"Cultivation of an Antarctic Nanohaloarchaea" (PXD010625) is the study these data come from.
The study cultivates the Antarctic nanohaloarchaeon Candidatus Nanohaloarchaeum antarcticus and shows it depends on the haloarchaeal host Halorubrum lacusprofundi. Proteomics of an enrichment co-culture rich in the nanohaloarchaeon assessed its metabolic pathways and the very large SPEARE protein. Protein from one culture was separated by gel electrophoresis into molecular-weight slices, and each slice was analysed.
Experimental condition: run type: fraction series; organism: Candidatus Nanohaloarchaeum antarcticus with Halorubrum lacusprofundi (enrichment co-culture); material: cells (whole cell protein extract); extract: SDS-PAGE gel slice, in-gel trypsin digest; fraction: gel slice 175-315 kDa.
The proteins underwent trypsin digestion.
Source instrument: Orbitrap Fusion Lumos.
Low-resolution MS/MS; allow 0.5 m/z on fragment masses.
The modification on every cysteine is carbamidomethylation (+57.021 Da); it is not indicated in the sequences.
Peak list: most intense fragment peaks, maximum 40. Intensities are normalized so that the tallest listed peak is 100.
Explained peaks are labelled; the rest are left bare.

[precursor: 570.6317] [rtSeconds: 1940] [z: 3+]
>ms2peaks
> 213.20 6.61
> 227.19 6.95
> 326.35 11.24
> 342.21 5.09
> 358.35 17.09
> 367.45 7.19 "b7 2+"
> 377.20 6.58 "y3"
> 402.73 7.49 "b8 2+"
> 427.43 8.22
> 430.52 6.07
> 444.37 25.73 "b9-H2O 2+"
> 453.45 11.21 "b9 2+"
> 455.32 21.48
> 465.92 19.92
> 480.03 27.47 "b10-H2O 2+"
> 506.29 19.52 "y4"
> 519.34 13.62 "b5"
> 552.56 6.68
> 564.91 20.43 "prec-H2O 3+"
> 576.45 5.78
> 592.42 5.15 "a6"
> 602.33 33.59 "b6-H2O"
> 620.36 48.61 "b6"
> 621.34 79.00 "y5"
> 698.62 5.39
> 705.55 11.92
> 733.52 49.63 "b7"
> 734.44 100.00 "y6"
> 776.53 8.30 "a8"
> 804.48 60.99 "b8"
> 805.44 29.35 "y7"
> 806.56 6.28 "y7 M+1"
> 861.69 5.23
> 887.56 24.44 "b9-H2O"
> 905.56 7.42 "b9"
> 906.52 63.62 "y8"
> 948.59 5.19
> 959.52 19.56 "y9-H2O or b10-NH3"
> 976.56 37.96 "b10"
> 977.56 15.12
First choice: RGAYATLATALDETTR
How sure: secure
Modifications: none | Formula: C72H120N22O26 | Intensity explained: 82% | Bonds covered: 9 of 15 | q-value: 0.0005 | Neutral mass: 1708.873 Da